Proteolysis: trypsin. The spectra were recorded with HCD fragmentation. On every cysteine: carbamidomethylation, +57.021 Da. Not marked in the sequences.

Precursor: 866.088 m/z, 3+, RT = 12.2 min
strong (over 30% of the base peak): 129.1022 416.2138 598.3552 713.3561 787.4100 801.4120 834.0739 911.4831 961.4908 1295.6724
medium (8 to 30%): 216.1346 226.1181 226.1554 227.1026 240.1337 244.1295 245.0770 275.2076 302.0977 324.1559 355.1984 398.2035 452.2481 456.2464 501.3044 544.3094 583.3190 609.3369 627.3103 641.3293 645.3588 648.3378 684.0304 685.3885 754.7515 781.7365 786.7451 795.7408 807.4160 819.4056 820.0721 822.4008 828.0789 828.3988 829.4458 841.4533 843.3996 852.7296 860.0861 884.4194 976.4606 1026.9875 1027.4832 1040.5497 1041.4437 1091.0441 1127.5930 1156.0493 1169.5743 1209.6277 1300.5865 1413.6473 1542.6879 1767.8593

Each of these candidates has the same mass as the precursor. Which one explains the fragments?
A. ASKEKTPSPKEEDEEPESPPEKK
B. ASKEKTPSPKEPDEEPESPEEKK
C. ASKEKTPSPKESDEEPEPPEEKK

ASKEKTPSPKEEDEEPESPPEKK, labeled A. b and y ions that find a matching peak: 18 for A, 12 for B and 13 for C.

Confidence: 90%
Assigned peaks: y(1)-H2O+ 129.10 | y(2)+ 275.21 | int PPE 324.16 | int PKE 355.20 | b(4)-H2O+ 398.20 | b(4)+ 416.21 | int PPEK 452.25 | y(8)++ 456.25 | y(4)+ 501.30 | b(5)+ 544.31 | b(11)-H2O++ 583.32 | y(5)+ 598.36 | b(6)+ 645.36 | b(12)-NH3++ 648.34 | y(6)+ 685.39 | b(8)+ 829.45 | b(15)++ 843.40 | parent-H2O+++ 860.09 | y(15)++ 884.42 | y(8)+ 911.48 | y(17)++ 976.46 | y(18)++ 1026.99 | y(19)++ 1091.04 | y(10)+ 1169.57 | y(12)+ 1413.65 | y(13)+ 1542.69